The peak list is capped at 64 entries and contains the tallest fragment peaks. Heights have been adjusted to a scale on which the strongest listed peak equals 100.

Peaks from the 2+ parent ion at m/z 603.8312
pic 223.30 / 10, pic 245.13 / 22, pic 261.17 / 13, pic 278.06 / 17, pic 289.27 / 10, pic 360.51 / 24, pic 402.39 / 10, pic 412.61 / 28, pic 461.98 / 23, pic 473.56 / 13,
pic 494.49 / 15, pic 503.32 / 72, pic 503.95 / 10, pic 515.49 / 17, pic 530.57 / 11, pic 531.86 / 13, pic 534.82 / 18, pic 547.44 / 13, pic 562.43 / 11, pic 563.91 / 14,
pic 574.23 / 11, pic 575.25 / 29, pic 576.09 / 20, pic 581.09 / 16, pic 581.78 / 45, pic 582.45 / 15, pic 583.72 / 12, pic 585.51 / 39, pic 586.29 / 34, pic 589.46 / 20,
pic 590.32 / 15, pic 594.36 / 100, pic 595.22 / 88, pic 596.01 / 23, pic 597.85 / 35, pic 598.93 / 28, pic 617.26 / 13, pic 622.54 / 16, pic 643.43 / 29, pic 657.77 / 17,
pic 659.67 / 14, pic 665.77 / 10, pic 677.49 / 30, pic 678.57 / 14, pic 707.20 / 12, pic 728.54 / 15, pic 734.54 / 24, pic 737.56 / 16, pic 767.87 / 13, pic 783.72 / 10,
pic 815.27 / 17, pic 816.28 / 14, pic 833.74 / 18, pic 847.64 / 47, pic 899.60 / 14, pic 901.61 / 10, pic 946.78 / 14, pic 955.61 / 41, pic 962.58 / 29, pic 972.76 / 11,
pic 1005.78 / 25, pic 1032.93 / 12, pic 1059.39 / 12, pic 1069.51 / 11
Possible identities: {"M[+15.9949]LVIGSQAPFK": "99%"}
Modified residues: oxidation on M1
Chemical formula: C55H91N13O15S
Intensity explained: 18%
Bond coverage: 4 of 10
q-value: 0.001
Measured neutral mass: 1205.648 Da
Stretches of unproven order: M1-L2, S6-K11
Peaks accounted for: 677.49 -> y6; 734.54 -> y7 +G; 847.64 -> y8 +I; 946.78 -> y9 +V; 261.17 -> b2 +M[+15.9949]L; 530.57 -> y10++ or b5; 594.36 -> precursor-H2O++; 678.57 -> y6 iso1

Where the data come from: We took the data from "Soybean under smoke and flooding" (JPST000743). Experimental condition: organism: Glycine max. Protease used: trypsin. Instrument | LTQ Orbitrap. Fragment m/z values are accurate only to about 0.5.